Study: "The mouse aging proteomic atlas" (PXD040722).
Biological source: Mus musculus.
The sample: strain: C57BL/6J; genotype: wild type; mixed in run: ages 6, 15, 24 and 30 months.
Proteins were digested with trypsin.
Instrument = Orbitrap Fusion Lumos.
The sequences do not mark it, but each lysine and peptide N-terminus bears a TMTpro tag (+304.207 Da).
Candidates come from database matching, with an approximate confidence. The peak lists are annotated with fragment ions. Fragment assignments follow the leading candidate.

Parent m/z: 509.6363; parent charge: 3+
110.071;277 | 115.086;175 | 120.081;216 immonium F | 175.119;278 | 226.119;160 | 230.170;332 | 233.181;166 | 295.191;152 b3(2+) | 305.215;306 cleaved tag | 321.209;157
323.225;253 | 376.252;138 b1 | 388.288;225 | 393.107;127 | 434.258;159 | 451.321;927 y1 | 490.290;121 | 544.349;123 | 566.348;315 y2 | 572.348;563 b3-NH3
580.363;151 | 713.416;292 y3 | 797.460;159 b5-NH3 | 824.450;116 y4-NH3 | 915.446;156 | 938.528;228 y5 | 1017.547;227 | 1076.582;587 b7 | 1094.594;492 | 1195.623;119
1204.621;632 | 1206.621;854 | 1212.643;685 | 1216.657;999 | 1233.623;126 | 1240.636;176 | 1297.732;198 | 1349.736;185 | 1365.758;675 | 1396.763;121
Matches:
* AGRPQFDK (almost certain, 99%)
Modifications: only the fixed ones
Formula: C56[13C]14H113N15[15N]4O18
Theoretical neutral mass: 1525.8862 Da
Matched intensity: 32%
Cleavages seen: 5 of 7
Residues whose order the peaks leave open: G2-R3, P4-Q5